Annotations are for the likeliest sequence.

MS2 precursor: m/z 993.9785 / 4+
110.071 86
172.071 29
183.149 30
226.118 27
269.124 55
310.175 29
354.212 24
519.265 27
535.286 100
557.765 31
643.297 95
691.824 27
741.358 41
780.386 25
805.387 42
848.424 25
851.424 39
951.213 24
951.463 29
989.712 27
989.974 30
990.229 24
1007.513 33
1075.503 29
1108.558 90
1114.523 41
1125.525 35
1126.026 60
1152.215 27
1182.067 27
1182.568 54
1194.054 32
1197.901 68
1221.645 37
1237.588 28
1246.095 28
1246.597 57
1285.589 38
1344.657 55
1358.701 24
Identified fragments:
310.175 → y_2 +YK
535.286 → y_4 +PQ
780.386 → y_7 +SSA
851.424 → y_8 +A
1007.513 → y_10 +GV
1108.558 → y_11 +T
1221.645 → y_12 +I
1358.701 → y_13 +H
1125.525 → y_21++
1182.067 → y_22++ +L
1246.095 → y_23++ +Q
172.071 → b_2 +GN
269.124 → b_3 +P
519.265 → b_5 +IH
848.424 → b_8 +LTD
1114.523 → b_10 +EH
557.765 → b_10++
1285.589 → b_12 +GN
643.297 → b_12++
691.824 → b_13++ +P
741.358 → b_14++ +V
805.387 → b_15++ +Q
1237.588 → y_23-NH3++
226.118 → int(PQ)
110.071 → immonium H
1126.026 → y_21++ M+1
1182.568 → y_22++ M+1
1246.597 → y_23++ M+1
Best hit: GNPIHLTDEHGNPVQLTDEFGNPMHITGVASSAPQYK via the M+1 peak
Confidence in the match: leaning, 75%
Other candidates: GNPIHLTDEHGNPVQLTDEFGN[Deamidated]PMHITGVASSAPQYK (doubtful, 15%)

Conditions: Alkaline extraction (pH 12.5), acid precipitation (pH 4.5), resolubilization at pH 7.2, 3 kDa ultrafiltration; DTT/IAA, S-trap trypsin digestion; nanoLC C18 100-min gradient, Orbitrap Exploris 480 DDA. The digestion used trypsin. Mass spectrometer Orbitrap Exploris 480, fragmentation HCD.